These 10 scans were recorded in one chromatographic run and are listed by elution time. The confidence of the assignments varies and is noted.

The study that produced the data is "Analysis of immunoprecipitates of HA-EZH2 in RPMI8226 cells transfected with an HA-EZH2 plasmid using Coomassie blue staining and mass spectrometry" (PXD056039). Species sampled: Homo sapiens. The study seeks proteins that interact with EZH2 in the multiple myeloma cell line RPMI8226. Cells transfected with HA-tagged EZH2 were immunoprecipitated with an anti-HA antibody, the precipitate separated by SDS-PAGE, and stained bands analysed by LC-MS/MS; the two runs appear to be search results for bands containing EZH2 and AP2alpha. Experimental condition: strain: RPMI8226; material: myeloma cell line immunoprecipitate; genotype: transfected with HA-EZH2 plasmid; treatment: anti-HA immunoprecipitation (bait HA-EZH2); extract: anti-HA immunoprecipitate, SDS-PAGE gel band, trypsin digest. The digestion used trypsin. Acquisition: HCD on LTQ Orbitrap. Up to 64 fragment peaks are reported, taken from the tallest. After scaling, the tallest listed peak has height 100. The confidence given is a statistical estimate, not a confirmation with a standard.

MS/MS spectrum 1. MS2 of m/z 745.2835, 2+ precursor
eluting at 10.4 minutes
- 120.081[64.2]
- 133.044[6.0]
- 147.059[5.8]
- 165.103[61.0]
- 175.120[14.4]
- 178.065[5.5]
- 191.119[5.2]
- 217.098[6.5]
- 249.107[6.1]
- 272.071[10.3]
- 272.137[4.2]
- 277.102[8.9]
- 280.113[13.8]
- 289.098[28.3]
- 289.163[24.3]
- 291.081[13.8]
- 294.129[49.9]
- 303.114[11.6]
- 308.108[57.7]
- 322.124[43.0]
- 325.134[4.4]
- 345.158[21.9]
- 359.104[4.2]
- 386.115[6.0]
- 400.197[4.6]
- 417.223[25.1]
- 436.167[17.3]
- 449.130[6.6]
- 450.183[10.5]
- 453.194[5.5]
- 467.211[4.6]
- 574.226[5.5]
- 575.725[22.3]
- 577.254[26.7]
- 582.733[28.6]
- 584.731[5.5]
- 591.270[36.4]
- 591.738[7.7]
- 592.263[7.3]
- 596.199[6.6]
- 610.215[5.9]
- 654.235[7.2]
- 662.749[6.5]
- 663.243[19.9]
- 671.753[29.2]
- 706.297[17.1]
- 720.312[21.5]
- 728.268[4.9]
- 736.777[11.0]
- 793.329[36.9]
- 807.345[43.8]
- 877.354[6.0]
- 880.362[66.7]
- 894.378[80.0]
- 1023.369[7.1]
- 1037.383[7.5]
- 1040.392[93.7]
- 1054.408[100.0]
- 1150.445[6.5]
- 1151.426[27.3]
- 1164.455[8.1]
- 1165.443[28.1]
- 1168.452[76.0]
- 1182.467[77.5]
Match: FC(cam)QC(cam)SSE(me)C(cam)QNR
Confidence: 0.85
Could also be: anything else (confidence 0.15)
Fragment annotation:
ion	m/z
y1	175.12
y2	289.16
y3	417.22
y4	577.25
y5	720.31
y6	807.35
y7	894.38
y8	1054.41
y9	1182.47
y9(2+)	591.74
y10(2+)	671.75
b2	308.11
b3	436.17
b4	596.20
y2-NH3	272.14
y3-NH3	400.20
y7-NH3	877.35
y8-NH3	1037.38
y9-H2O	1164.46
y9-NH3	1165.44
y9-H2O(2+)	582.73
y10-H2O(2+)	662.75
y10-NH3(2+)	663.24
a2	280.11
precursor-NH3(2+)	736.78
internal C(cam)Q	289.10
internal C(cam)QC(cam)	449.13
imm. F	120.08
imm. C(cam)	133.04

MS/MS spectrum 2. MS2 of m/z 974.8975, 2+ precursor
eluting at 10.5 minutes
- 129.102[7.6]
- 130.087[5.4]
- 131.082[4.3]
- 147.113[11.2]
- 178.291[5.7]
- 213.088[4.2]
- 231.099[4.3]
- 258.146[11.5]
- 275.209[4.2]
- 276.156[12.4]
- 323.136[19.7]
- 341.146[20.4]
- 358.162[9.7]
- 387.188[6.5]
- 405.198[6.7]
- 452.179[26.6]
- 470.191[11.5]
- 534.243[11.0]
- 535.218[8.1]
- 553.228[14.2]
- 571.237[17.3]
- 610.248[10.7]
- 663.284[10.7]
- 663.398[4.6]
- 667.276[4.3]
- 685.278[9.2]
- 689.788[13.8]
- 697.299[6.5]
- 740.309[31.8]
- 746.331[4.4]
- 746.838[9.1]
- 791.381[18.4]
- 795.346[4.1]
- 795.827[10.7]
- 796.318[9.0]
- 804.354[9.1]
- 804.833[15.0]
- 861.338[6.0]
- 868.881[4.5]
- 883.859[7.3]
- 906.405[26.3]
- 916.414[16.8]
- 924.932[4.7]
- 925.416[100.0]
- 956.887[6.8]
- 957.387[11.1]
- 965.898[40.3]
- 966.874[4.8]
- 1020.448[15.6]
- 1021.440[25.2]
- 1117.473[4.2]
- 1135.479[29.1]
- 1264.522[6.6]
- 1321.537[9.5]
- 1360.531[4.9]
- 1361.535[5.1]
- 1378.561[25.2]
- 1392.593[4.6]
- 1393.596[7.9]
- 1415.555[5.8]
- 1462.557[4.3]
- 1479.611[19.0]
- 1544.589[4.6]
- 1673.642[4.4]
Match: EAGTETGGEN(-nh3)NDKEEEEK
Confidence: 0.70
Could also be: anything else (confidence 0.30)
Fragment annotation:
ion	m/z
y1	147.11
y2	276.16
y3	405.20
y4	534.24
y5	663.28
y6	791.38
y7	906.41
y8	1020.45
y9	1117.47
y14(2+)	795.83
b14	1415.56
b15	1544.59
b16	1673.64
y1-H2O	129.10
y1-NH3	130.09
y2-H2O	258.15
y3-H2O	387.19
b4-H2O	341.15
b5-H2O	470.19
b6-H2O	571.24
b8-H2O	685.28
precursor-H2O(2+)	965.90

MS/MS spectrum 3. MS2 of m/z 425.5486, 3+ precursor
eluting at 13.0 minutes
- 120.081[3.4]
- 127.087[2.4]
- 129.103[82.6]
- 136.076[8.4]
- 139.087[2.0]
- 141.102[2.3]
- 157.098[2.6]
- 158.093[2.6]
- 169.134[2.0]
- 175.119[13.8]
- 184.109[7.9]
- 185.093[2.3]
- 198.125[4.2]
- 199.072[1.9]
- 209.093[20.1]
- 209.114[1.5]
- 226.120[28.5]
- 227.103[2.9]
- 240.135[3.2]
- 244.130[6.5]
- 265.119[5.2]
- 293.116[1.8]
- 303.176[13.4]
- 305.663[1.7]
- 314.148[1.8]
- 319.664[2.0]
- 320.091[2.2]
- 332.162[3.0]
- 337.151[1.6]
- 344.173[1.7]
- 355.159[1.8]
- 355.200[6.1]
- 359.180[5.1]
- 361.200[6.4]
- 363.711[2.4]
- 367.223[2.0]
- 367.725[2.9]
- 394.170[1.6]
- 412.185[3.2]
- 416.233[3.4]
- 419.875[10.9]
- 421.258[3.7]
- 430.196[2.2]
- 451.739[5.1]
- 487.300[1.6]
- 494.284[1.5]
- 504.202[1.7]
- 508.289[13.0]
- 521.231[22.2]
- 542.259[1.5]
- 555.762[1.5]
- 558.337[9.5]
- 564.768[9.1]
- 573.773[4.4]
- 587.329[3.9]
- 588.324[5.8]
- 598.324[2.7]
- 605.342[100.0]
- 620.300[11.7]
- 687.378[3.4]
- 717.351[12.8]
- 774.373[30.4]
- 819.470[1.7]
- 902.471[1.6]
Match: KS(fo)EKGPVC(cam)WR
Confidence: 0.85
Could also be: anything else (confidence 0.15)
Fragment annotation:
ion	m/z
y1	175.12
y2	361.20
y3	521.23
y4	620.30
y5	717.35
y5(2+)	359.18
y6	774.37
y7	902.47
y7(2+)	451.74
y9(2+)	573.77
b2	244.13
y1-NH3	158.09
y2-NH3	344.17
y3-NH3	504.20
y9-H2O(2+)	564.77
b2-H2O	226.12
b2-NH3	227.10
b3-H2O	355.16
b6-NH3(2+)	319.66
precursor-NH3(3+)	419.88
internal S(fo)EKG	430.20

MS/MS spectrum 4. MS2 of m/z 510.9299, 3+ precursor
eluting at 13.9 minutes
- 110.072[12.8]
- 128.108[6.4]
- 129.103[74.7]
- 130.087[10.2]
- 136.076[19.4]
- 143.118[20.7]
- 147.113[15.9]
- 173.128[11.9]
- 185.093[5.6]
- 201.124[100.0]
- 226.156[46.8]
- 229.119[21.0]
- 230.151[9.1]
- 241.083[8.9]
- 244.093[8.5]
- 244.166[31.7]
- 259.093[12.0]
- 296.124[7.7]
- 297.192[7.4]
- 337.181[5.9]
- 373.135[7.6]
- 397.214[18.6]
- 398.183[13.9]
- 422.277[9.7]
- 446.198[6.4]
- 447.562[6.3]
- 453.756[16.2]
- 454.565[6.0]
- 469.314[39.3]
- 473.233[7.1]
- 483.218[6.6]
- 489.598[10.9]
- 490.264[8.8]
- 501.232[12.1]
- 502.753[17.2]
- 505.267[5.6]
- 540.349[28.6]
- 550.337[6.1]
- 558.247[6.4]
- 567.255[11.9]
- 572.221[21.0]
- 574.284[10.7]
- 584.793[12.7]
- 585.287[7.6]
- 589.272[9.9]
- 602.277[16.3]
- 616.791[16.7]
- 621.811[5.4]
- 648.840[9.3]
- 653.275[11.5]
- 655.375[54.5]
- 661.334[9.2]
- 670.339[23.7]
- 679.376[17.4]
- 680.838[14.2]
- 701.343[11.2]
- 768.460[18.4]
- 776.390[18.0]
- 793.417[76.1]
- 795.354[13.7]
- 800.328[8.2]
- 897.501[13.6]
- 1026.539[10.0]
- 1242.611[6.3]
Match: GLKVEITHC(pam)GQM(ox)K
Confidence: 0.40
Could also be: anything else (confidence 0.60)
Fragment annotation:
ion	m/z
y1	147.11
y5	653.28
y7(2+)	446.20
y9(2+)	567.26
y10(2+)	616.79
y11(2+)	680.84
y1-H2O	129.10
y1-NH3	130.09
y2-CH4SO	230.15
y5-CH4SO	589.27
y9-H2O(2+)	558.25
y10-CH4SO(2+)	584.79
y11-CH4SO(2+)	648.84
a2	143.12
precursor-CH4SO(3+)	489.60
imm. H	110.07

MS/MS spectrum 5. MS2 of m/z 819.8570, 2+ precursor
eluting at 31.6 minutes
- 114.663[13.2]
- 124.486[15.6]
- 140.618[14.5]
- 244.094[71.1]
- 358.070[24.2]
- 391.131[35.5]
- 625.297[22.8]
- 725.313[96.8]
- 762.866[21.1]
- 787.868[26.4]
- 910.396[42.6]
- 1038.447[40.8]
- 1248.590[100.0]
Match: DAGM(ox)PIQGQPC(pam)FC(cam)K
Confidence: 0.40
Could also be: anything else (confidence 0.60)
Fragment annotation:
ion	m/z
y5	725.31
y7	910.40
y8	1038.45
y10	1248.59
b3	244.09
b4	391.13

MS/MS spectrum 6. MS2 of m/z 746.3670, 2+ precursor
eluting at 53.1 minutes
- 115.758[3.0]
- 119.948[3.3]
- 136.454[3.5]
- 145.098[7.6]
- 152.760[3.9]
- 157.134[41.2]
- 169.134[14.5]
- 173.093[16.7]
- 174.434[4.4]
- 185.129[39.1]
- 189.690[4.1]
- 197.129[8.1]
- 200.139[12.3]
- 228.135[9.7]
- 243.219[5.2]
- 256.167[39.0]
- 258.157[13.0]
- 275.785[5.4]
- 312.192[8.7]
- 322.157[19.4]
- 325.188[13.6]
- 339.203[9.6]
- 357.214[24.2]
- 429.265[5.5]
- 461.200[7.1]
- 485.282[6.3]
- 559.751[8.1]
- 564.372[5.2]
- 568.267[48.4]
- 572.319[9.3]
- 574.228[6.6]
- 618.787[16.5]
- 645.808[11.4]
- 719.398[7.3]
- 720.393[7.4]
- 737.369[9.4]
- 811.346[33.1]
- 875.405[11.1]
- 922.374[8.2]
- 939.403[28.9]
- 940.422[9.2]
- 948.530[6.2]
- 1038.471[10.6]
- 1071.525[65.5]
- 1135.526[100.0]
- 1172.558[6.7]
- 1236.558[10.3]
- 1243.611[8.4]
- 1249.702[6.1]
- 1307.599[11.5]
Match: AIATPVQGVW(diox)DM(ox)R
Confidence: 0.85
Could also be: anything else (confidence 0.15)
Fragment annotation:
ion	m/z
y2	322.16
y6	811.35
y7	939.40
y8	1038.47
y9	1135.53
y9(2+)	568.27
y10	1236.56
y10(2+)	618.79
y11	1307.60
b2	185.13
b3	256.17
b4	357.21
y2-CH4SO	258.16
y7-CH4SO	875.41
y7-NH3	922.37
y7-H2O(2+)	461.20
y9-CH4SO	1071.53
y9-NH3(2+)	559.75
y11-CH4SO	1243.61
b4-H2O	339.20
a2	157.13
precursor-H2O(2+)	737.37
internal AT-CO	145.10
internal PV-CO	169.13
internal AT	173.09
internal PV	197.13
internal VQ-CO	200.14
internal VQ	228.14
internal PVQ	325.19

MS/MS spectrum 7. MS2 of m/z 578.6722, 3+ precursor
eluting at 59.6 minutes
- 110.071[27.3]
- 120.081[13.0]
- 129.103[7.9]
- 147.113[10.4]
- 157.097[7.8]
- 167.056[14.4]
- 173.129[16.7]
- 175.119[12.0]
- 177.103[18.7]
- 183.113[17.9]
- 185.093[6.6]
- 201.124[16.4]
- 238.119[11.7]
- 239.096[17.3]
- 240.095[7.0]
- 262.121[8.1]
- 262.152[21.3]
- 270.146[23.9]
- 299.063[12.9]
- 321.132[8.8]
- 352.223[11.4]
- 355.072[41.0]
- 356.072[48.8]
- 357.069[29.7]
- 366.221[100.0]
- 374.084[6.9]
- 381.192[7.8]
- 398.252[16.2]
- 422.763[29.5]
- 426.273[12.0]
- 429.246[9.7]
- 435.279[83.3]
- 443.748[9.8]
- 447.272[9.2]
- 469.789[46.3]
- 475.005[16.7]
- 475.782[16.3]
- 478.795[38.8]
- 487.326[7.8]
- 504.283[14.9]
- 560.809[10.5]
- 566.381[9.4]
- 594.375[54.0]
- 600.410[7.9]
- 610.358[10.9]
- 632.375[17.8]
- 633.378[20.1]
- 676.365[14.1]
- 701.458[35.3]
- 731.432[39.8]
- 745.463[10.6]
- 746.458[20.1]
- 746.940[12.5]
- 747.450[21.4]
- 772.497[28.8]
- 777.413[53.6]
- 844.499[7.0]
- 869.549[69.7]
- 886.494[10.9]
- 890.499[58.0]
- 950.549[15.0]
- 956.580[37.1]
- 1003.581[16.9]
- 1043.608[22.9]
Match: RIQPVHILTS(fo)VSSLR
Confidence: 0.35
Could also be: RIQPVHILTSVS(fo)SLR (confidence 0.25); RIQPVHILTSVSS(fo)LR (confidence 0.25)
The doubt is over which residue is modified.
Fragment annotation (best match):
ion	m/z
y1	175.12
y6	676.37
y7	777.41
y8	890.50
y9	1003.58
b3	398.25
b5	594.38
b6	731.43
b6(2+)	366.22
b7(2+)	422.76
a5	566.38
internal PVHI	447.27
imm. H	110.07

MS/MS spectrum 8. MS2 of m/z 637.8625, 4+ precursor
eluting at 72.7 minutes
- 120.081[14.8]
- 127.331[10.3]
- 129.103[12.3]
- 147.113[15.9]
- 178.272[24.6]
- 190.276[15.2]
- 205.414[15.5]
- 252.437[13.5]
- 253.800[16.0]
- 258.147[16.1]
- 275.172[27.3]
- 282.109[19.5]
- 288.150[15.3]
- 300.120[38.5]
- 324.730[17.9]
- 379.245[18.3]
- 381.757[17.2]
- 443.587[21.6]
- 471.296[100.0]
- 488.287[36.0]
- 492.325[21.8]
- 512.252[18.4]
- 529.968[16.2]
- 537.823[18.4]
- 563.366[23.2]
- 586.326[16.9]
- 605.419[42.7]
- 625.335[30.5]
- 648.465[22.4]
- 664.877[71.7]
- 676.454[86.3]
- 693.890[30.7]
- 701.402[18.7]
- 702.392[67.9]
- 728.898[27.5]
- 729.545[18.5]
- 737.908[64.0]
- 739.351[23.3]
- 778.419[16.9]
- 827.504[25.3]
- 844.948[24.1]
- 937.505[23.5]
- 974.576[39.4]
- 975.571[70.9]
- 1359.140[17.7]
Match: KHLLLAPSDVAGW(ox)GIFIKDPVQK
Confidence: 0.70
Could also be: anything else (confidence 0.30)
Fragment annotation:
ion	m/z
y1	147.11
y2	275.17
y4	471.30
y5	586.33
y7	827.50
y8	974.58
y12(2+)	702.39
y13(2+)	737.91
y15(2+)	844.95
b3	379.25
b4	492.33
b5	605.42
b6	676.45
b9	975.57
b9(2+)	488.29
b10(2+)	537.82
y1-H2O	129.10
y2-NH3	258.15
y11-H2O(2+)	664.88
y13-H2O(2+)	728.90
b13-H2O(2+)	693.89
internal PSD-H2O	282.11
internal PSD	300.12
imm. F	120.08

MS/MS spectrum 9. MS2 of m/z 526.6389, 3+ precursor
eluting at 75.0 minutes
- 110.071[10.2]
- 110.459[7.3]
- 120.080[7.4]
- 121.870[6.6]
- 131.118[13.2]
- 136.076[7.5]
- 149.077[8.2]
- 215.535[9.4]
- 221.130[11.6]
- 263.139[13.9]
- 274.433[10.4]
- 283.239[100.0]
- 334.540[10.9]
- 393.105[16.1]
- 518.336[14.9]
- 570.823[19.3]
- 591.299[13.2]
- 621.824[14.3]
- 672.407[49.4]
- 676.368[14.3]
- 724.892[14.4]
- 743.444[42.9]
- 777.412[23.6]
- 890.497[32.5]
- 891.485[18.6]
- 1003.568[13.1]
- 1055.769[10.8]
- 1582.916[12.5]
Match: IQPVHILTS(fo)VSSLR
Confidence: 0.15
Could also be: IQPVHILTSVSS(fo)LR (confidence 0.10); IQPVHILTSVS(fo)SLR (confidence 0.10); anything else (confidence 0.65)
The doubt is over which residue is modified.
Fragment annotation (best match):
ion	m/z
y6	676.37
y7	777.41
y8	890.50
y10(2+)	570.82
imm. H	110.07

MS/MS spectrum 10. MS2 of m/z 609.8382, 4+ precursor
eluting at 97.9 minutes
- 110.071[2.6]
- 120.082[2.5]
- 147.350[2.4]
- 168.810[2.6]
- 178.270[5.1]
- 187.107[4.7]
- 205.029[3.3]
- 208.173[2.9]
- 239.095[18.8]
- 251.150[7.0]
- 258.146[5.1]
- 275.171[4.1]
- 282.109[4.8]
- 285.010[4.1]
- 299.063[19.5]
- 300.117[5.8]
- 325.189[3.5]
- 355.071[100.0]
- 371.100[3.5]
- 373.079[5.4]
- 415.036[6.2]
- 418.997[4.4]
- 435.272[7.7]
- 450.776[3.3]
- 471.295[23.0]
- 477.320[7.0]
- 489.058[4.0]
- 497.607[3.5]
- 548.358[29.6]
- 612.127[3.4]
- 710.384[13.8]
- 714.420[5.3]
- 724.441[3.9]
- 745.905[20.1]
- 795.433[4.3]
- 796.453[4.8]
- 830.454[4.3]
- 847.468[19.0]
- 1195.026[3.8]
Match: HLLLAPSDVAGW(diox)GIFIKDPVQK
Confidence: 0.35
Could also be: anything else (confidence 0.65)
Fragment annotation:
ion	m/z
y2	275.17
y4	471.30
y6	714.42
y12(2+)	710.38
y13(2+)	745.91
y13(3+)	497.61
y14(2+)	795.43
b2	251.15
b4	477.32
b5	548.36
b8	847.47
y2-NH3	258.15
internal PSD-H2O	282.11
internal PSD	300.12
internal PVQ	325.19
imm. H	110.07
imm. F	120.08